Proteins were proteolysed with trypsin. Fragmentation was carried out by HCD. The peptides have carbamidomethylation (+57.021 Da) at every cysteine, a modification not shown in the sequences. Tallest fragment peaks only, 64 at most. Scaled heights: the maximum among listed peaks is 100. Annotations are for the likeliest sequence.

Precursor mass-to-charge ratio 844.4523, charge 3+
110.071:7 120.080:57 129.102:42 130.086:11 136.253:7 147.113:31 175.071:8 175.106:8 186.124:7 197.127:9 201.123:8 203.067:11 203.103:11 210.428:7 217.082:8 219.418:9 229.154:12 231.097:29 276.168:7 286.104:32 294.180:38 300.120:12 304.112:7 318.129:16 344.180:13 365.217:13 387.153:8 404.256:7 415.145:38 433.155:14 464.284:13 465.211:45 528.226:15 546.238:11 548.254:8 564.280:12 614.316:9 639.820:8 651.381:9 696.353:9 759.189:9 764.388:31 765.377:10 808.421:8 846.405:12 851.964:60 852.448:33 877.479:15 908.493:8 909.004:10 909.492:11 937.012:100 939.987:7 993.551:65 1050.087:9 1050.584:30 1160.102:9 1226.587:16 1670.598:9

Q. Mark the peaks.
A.
m/z 147.113: y1 +K
m/z 294.180: y2 +F
m/z 365.217: y3 +A
m/z 464.284: y4 +V
m/z 651.381: y12^2+
m/z 851.964: y16^2+
m/z 908.493: y17^2+ +L
m/z 937.012: y18^2+ +G
m/z 993.551: y19^2+ +L
m/z 1050.087: y20^2+ +L
m/z 203.067: b2 +SD
m/z 304.112: b3 +T
m/z 433.155: b4 +E
m/z 546.238: b5 +L
m/z 129.102: y1-H2O
m/z 130.086: y1-NH3
m/z 276.168: y2-H2O
m/z 286.104: b3-H2O
m/z 415.145: b4-H2O
m/z 528.226: b5-H2O
m/z 175.071: a2
m/z 201.123: LS internal
m/z 203.103: TE-CO internal
m/z 217.082: DT internal
m/z 231.097: TE internal
m/z 344.180: TEL internal
m/z 120.080: imm. F

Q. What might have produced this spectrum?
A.
  SDTELLGLSAQDLRDPGSVIVAFK (near certain)